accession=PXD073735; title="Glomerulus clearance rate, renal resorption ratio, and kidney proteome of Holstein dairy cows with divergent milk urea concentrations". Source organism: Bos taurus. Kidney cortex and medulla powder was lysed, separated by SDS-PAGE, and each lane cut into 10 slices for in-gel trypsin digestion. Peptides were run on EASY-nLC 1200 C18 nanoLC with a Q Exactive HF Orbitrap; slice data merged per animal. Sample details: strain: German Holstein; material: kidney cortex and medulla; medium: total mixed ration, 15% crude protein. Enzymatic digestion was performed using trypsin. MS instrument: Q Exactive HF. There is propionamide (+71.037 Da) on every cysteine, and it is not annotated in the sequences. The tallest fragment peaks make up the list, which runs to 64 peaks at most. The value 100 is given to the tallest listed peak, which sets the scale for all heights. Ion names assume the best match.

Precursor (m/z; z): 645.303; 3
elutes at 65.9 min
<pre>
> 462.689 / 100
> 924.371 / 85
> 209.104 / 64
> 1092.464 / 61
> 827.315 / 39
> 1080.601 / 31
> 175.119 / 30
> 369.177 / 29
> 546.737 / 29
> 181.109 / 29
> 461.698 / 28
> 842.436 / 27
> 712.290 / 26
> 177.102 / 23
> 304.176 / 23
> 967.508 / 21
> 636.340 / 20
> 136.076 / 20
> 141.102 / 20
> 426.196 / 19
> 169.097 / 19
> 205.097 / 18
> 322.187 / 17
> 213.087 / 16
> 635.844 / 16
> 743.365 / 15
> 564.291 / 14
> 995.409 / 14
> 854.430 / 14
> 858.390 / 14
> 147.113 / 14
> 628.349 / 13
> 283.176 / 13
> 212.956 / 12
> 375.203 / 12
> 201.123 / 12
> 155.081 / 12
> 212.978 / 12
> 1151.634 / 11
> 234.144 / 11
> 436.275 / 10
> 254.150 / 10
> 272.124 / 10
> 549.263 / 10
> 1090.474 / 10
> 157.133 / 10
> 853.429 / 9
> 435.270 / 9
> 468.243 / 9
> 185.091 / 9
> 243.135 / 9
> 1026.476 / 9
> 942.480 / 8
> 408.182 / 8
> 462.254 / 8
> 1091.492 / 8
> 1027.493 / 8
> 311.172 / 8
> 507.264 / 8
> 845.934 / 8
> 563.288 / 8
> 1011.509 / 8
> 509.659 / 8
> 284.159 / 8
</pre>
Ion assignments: y1 (175.119), y5 (549.263), y6 (712.290), y7 (827.315), y8 (924.371), y8 2+ (462.689), y9 (995.409), y10 (1092.464), y10 2+ (546.737), b2 (205.097), b4 (375.203), b7 (628.349), b8 (743.365), b9 (842.436), a2 (177.102), int. PA-CO (141.102), int. GP (155.081), int. PA (169.097), int. PD-CO (185.091), int. PD (213.087), int. PGV (254.150), int. GVD (272.124), int. GPGV (311.172), int. PGVD (369.177), int. PGVDV (468.243)
Assignment: GFIGPGVDVPAPDM(diox)STGER
Conf.: 90%
Modifications: dioxidation on M14
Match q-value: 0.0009
Measured neutral mass: 1932.887 Da
Order not fixed by the main ion series: G1-F2, I3-G4, P5-V7, S15-E18